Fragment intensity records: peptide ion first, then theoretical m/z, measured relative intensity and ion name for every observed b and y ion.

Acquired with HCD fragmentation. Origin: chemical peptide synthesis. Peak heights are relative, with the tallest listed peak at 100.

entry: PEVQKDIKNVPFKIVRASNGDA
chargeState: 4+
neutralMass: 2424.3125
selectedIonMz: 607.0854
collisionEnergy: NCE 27
moz: [205.082,227.103,454.230,508.624,576.325,576.997,582.325,697.352,698.385,733.746,741.087,744.402,776.760,779.429,810.436,902.469]
relInt: [30,32,16,30,31,61,20,43,55,52,53,32,32,100,33,23]
annotation: ["y2","b2","b4","b13^3","b10^2","y16^3","b5","b6","b12^2","y20^3","b20^3","y14^2","y21^3","b21^3","b7","y9"]

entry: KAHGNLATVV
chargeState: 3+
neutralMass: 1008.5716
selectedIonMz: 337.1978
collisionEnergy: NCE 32
moz: [118.086,200.139,217.155,254.635,311.177,337.198,346.696,394.220,508.263,621.347,692.384,793.432]
relInt: [100,6,2,13,23,16,7,10,17,24,14,7]
annotation: ["y1","b2","y2","b5^2","b6^2","b3","b7^2","b4","b5","b6","b7","b8"]

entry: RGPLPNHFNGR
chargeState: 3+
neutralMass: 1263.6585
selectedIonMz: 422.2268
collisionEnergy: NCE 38
moz: [175.119,214.130,232.140,311.183,315.659,346.183,424.267,493.252,630.311,635.362,744.354,841.406]
relInt: [100,38,19,5,12,42,84,85,22,46,15,5]
annotation: ["y1","b2","y2","b3","y5^2","y3","b4","y4","y5","b6","y6","y7"]

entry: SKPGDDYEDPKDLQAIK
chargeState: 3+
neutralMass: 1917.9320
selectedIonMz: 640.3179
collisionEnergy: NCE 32
moz: [147.113,157.097,216.134,260.197,313.187,331.234,408.253,456.779,459.293,572.377,600.262,660.346,687.404,717.859,775.373,803.883,815.499,830.378,852.410,912.551,1007.395,1027.578,1156.621,1319.684]
relInt: [33,3,33,12,5,9,3,86,4,10,2,7,26,6,8,19,11,3,100,45,17,10,6,2]
annotation: ["y1","b3^2","b2","y2","b3","y3","y7^2","y8^2","y4","y5","b6","y11^2","y6","y12^2","y13^2","y14^2","y7","b15^2","y15^2","y8","b9","y9","y10","y11"]

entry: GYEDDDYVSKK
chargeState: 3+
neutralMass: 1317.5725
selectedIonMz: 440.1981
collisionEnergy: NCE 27
moz: [147.113,181.624,221.092,231.158,275.208,312.689,350.135,362.240,370.203,427.716,461.308,465.162,485.230,549.751,624.372,631.283,695.216,739.398,854.425,858.279,969.452]
relInt: [18,1,40,3,12,11,3,70,17,25,49,1,59,100,34,3,2,19,19,1,8]
annotation: ["y1","y3^2","b2","y4^2","y2","y5^2","b3","y3","y6^2","y7^2","y4","b4","y8^2","y9^2","y5","y10^2","b6","y6","y7","b7","y8"]

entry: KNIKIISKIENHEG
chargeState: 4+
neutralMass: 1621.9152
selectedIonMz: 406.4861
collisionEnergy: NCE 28
moz: [299.208,356.229,413.706,456.184,457.222,460.933,463.313,473.621,484.324,498.947,513.764,570.306,585.226,634.354,698.310,826.405,913.437]
relInt: [8,100,9,6,44,8,7,10,13,25,52,19,22,8,23,5,11]
annotation: ["b5^2","b3","y7^2","y4","y8^2","y12^3","b8^2","b12^3","b4","y13^3","y9^2","y10^2","y5","y11^2","y6","y7","y8"]

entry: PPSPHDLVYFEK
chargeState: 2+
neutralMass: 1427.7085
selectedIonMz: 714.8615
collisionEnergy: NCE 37
moz: [147.113,195.113,276.155,282.145,316.145,372.687,379.198,422.222,423.224,503.753,516.257,525.766,574.293,586.287,617.809,631.283,666.335,685.356,744.367,798.440,843.436,913.467,1006.499,1050.526,1147.578,1153.568,1234.610,1282.610,1331.663]
relInt: [82,36,46,38,63,87,2,44,44,8,18,55,39,49,8,90,7,15,60,21,100,34,52,20,25,14,10,7,10]
annotation: ["y1","b2","y2","b3","b6^2","b7^2","b4","b8^2","y3","b9^2","b5","y8^2","y9^2","y4","y10^2","b6","y11^2","y5","b7","y6","b8","y7","b9","y8","y9","b10","y10","b11","y11"]

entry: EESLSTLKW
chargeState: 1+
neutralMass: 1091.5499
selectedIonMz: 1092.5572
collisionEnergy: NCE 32
moz: [259.092,333.192,346.124,446.276,459.209,546.241,547.324,634.356,647.288,747.440,760.372,834.472,888.467]
relInt: [17,100,54,29,34,16,19,27,16,5,11,14,6]
annotation: ["b2","y2","b3","y3","b4","b5","y4","y5","b6","y6","b7","y7","b8"]

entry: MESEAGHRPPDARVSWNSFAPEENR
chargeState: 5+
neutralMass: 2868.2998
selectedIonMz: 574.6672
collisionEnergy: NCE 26
moz: [175.119,261.090,289.162,322.654,348.122,358.172,418.204,475.222,477.165,498.222,547.247,554.938,602.950,604.262,640.964,644.300,657.982,669.974,715.337,718.997,742.676,755.702,774.709,775.027,798.388,831.903,841.402,862.405,898.384,949.437,995.436,1004.458,1064.520,1077.992,1207.516]
relInt: [3,7,6,75,1,8,7,1,1,2,13,1,1,4,17,100,1,89,18,20,18,3,3,2,2,2,2,4,1,1,6,12,2,4,2]
annotation: ["y1","b2","y2","y5^2","b3","y6^2","y3","y8^2","b4","b9^2","y4","y14^3","b16^3","b11^2","b17^3","y5","y17^3","b18^3","y6","b19^3","b20^3","y19^3","y20^3","b21^3","y21^3","y14^2","y22^3","y7","b8","y8","b9","b18^2","y18^2","b19^2","b11"]

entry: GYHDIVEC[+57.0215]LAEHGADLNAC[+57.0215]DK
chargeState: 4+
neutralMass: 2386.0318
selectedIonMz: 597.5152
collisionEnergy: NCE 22
moz: [147.113,247.107,262.140,293.635,304.129,343.169,358.151,360.671,407.690,418.184,422.170,471.886,473.178,487.705,493.208,494.554,525.229,544.247,550.743,556.575,568.243,579.766,586.262,594.270,601.266,607.250,615.264,650.783,685.330,707.325,720.334,741.328,776.846,777.344,787.340,814.373,834.360,835.361,851.862,890.902,947.923,963.420,974.404]
relInt: [4,3,2,1,9,18,5,9,30,3,14,6,7,36,32,2,27,17,6,10,19,4,28,4,3,47,16,100,35,75,5,3,4,6,73,20,61,32,41,12,4,3,11]
annotation: ["y1","y4^2","y2","b5^2","y5^2","b6^2","b3","y6^2","b7^2","y7^2","y3","y13^3","b4","b8^2","y4","b13^3","y14^3","b9^2","y10^2","b15^3","y15^3","b10^2","b5","b16^3","y16^3","y5","y11^2","y12^2","b6","y13^2","y6","b13^2","b14^2","y20^3","y14^2","b7","b15^2","y7","y15^2","b16^2","b17^2","y9","b8"]

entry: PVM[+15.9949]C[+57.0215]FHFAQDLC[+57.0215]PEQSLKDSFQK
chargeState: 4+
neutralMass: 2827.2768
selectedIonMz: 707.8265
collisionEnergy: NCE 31
moz: [147.113,197.128,275.171,344.164,376.701,394.665,422.240,433.243,468.199,476.759,503.717,509.272,540.788,567.747,605.309,624.299,625.260,651.263,653.836,681.802,726.681,733.851,752.394,761.817,774.011,788.322,790.393,803.022,829.047,847.906,865.478,874.865,878.059,911.082,911.936,947.454,952.510,1006.427,1020.988,1080.568,1089.518,1209.611,1249.513,1306.664,1362.597,1466.694,1522.628]
relInt: [39,44,12,18,3,59,3,4,31,7,24,24,10,18,3,23,100,9,74,31,7,31,28,20,5,20,19,4,6,15,15,5,29,14,13,23,28,5,9,11,7,4,4,34,8,6,4]
annotation: ["y1","b2","y2","b3","y6^2","b6^2","y3","y7^2","b7^2","y8^2","b8^2","y4","y9^2","b9^2","y10^2","y5","b10^2","b5","y11^2","b11^2","y18^3","y12^2","y6","b12^2","b19^3","b6","y13^2","b20^3","y20^3","y14^2","y7","b14^2","y21^3","y22^3","y15^2","y16^2","y8","b8","y17^2","y9","y18^2","y10","b10","y11","b11","y12","b12"]